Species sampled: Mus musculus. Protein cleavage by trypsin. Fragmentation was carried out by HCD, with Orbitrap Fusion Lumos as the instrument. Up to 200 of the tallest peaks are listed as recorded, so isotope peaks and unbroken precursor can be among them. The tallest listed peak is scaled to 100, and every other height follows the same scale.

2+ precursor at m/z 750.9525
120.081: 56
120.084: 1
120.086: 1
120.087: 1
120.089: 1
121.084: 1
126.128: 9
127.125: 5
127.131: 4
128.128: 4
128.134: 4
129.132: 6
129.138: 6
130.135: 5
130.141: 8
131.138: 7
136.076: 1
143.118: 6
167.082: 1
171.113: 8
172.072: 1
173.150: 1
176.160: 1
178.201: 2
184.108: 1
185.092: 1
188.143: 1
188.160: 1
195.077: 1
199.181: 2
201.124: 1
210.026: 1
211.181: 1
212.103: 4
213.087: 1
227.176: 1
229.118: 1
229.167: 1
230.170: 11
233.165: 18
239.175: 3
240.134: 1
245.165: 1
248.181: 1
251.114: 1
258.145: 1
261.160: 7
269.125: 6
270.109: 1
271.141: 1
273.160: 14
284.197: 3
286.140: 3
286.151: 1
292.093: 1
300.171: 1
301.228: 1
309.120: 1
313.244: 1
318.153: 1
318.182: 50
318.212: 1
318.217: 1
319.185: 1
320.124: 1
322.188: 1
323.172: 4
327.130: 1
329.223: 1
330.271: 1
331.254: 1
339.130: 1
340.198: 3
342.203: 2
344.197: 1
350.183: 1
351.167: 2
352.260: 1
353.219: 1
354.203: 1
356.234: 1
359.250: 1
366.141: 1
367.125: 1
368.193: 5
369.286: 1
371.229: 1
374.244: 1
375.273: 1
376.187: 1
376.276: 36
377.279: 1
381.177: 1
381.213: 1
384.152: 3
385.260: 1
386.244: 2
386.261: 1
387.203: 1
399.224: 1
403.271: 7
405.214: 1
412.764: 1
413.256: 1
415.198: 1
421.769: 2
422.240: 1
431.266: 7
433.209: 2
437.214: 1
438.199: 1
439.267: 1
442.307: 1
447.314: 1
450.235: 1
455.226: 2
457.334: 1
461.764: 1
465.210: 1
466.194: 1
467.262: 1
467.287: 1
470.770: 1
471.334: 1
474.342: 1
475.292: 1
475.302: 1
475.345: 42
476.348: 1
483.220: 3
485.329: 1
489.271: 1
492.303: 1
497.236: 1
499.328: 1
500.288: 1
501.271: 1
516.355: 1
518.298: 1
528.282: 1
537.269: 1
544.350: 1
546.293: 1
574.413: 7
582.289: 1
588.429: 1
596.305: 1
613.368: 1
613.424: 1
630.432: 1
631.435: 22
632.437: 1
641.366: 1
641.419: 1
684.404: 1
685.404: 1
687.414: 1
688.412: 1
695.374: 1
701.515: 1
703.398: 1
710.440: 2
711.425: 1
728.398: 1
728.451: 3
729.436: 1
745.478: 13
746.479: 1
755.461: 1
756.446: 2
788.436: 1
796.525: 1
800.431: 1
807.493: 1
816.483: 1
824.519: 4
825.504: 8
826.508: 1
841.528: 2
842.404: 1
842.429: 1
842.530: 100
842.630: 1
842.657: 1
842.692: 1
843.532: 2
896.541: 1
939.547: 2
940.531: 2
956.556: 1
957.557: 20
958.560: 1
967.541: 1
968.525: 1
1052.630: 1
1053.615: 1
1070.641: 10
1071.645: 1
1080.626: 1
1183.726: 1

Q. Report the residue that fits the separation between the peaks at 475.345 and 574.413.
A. Measured gap 99.068 versus residue mass 99.068: a match to valine (V).

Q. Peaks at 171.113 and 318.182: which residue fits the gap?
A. The step is 147.069; phenylalanine (F) has residue mass 147.068 and matches it.

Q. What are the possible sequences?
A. GLFIIDPNGVVK(tmt), 99%

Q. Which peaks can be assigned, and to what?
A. 376.276 y1, 475.345 y2, 574.413 y3, 631.435 y4, 745.478 y5, 842.530 y6, 421.769 y6 2+, 957.557 y7, 1070.641 y8, 1183.726 y9, 171.113 b2, 318.182 b3, 431.266 b4, 544.350 b5, 359.250 y1-NH3, 457.334 y2-H2O, 613.424 y4-H2O, 728.451 y5-NH3, 825.504 y6-NH3, 939.547 y7-H2O, 940.531 y7-NH3, 470.770 y7-NH3 2+, 1052.630 y8-H2O, 1053.615 y8-NH3, 300.171 b3-H2O, 413.256 b4-H2O, 641.366 b6-H2O, 143.118 a2, 403.271 a4, 516.355 a5, 172.072 internal-NG, 184.108 internal-PN-CO, 185.092 internal-DP-CO, 199.181 internal-II-CO, 201.124 internal-ID-CO, 212.103 internal-PN, 213.087 internal-DP, 227.176 internal-II, 229.118 internal-ID, 233.165 internal-LF-CO, 261.160 internal-LF, 269.125 internal-PNG, 271.141 internal-NGV, 327.130 internal-DPN, 342.203 internal-IID, 368.193 internal-PNGV, 374.244 internal-LFI, 384.152 internal-DPNG, 467.262 internal-PNGVV, 489.271 internal-FIID, 120.081 imm F, 230.170 tag ion, 126.128 tag reporter, 127.125 tag reporter, 127.131 tag reporter, 128.128 tag reporter, 128.134 tag reporter, 129.132 tag reporter, 129.138 tag reporter, 130.135 tag reporter, 130.141 tag reporter, 131.138 tag reporter, 319.185 b3 isotope, 377.279 y1 isotope, 476.348 y2 isotope, 632.437 y4 isotope, 746.479 y5 isotope, 826.508 y6-NH3 isotope, 958.560 y7 isotope, 1071.645 y8 isotope

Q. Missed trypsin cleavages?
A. None were missed.

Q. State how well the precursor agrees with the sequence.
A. That is an error of -0.7 ppm, since the calculated m/z is 750.9530.